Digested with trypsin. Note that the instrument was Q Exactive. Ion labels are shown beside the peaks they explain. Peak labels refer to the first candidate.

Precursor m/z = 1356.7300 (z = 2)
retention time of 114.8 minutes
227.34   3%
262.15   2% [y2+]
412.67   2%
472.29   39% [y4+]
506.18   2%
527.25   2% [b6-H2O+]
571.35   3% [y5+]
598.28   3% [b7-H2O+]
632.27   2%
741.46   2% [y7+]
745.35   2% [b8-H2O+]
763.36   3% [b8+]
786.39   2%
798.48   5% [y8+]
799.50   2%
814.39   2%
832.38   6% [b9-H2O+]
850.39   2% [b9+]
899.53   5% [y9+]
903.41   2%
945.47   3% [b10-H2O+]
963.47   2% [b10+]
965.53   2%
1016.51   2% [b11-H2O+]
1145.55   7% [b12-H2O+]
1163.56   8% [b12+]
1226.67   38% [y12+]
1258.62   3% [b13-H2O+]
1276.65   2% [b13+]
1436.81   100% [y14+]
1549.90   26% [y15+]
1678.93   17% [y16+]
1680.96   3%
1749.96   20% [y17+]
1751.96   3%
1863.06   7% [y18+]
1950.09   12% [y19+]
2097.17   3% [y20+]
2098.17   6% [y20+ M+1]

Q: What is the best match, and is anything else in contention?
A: LTGASDAFSLAELPLPTETGGLVPLSR
Conf.: secure, 99%

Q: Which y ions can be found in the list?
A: y2, y4, y5, y7, y8, y9, y12, y14, y15, y16, y17, y18, y19 and y20.

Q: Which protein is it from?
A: Heavy metal efflux pump, CzcA family (MXAN_3449, Q1D6S7), residues 766 to 792.

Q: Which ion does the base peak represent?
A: At m/z 1436.81: y14+, corresponding to the last 14 residues (PLPTETGGLVPLSR), charge 1+.